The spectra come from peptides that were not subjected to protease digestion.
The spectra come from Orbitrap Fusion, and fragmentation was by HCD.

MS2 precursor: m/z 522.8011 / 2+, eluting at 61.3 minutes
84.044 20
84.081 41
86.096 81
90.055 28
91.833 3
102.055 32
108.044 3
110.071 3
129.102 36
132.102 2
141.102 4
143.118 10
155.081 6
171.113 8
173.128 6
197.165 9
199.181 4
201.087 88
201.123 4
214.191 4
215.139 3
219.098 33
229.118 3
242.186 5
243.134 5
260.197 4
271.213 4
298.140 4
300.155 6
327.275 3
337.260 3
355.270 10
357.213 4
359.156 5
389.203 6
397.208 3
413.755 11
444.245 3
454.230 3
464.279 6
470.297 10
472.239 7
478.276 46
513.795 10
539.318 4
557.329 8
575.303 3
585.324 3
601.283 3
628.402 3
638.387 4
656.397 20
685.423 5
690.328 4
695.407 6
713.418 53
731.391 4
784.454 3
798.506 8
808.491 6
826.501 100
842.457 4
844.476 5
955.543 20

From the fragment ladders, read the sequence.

A neutral mass of 1043.588 Da follows from the precursor at m/z 522.8011 with charge 2+.

y series from the C-terminal end, starting value H2O + H+ (19.018):
y1 90.055: +71.037 = A
y2 219.098: +129.043 = E
y4 389.203: +170.105 = a gap (could be A + V, or G + L/I, in either order)
y6 575.303: +186.100 = a gap (could be S + V, in either order)
y7 690.328: +115.025 = D
Between the last y ion and the whole peptide (MH+): 354.27 = a stretch of undetermined residues

b series, reading in from the N-terminus, initial value a proton (1.007):
b2 242.186: +241.179 = a gap (could be K + L/I, in either order)
b3 355.270: +113.084 = L/I
b4 470.297: +115.027 = D
b5 557.329: +87.032 = S
b6 656.397: +99.068 = V
b7 713.418: +57.021 = G
b8 826.501: +113.083 = L/I
b9 955.543: +129.042 = E
MH+ less water exceeds the last b ion by 71.04, corresponding to A

The steps fix <241.179>LDSVGLEA, where a mass stands for residues that they leave open. Leu and Ile weigh the same, so both are written L.

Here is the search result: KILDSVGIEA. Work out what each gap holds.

Gap 241.179 -> KI (241.179)
Calculated mass 1043.586 Da; observed 1043.588 Da.

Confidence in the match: 0.99
Peak annotations: imm. E-18 (84.044), imm. K-17 (84.081), imm. L/I (86.096), y1 (90.055), imm. E (102.055), int GI-28 (143.118), int GI (171.113), y2-18 (201.087), int LD-28 (201.123), a2 (214.191), int IE-28 (215.139), y2 (219.098), int LD (229.118), b2 (242.186), int IE (243.134), int GIE (300.155), a3 (327.275), b3-18 (337.260), b3 (355.270), b7^2 (357.213), int DSVG (359.156), y4 (389.203), b8^2 (413.755), b4 (470.297), b9^2 (478.276), prec-18^2 (513.795), b5-18 (539.318), b5 (557.329), y6 (575.303), a6 (628.402), b6-18 (638.387), b6 (656.397), a7 (685.423), y7 (690.328), b7-18 (695.407), b7 (713.418), a8 (798.506), b8-18 (808.491), b8 (826.501), b9 (955.543)